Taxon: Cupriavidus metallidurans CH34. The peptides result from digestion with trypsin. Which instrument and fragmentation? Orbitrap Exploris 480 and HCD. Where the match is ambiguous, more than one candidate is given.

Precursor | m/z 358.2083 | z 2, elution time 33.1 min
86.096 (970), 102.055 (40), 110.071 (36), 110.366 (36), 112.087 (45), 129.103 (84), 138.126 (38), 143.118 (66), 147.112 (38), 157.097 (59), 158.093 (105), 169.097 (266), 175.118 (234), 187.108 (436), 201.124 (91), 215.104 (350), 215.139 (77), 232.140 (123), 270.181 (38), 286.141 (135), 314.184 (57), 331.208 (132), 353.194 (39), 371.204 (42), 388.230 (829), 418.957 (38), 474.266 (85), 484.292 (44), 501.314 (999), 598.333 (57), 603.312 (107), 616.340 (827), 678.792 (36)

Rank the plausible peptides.
VDLGVGR
Match probability: 0.99

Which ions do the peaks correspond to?
Imm-L/I = 86.10; Imm-R-NH3 = 112.09; int(GV-CO) = 129.10; int(GV) = 157.10; y1-NH3 = 158.09; y1 = 175.12; a2 = 187.11; b2 = 215.10; y2 = 232.14; int(LGV) = 270.18; int(DLG) = 286.14; y3-NH3 = 314.18; y3 = 331.21; y4-NH3 = 371.20; y4 = 388.23; y5-NH3 = 484.29; y5 = 501.31; y6-H2O = 598.33; y6 = 616.34

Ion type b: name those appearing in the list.
b2.

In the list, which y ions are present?
y1, y2, y3, y4, y5 and y6.

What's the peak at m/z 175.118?
m/z 175.118 is identified as y1, representing the last residue (R), charge 1+.

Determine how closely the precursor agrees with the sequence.
Referenced to the computed m/z of 358.2085, the error is -0.5 ppm.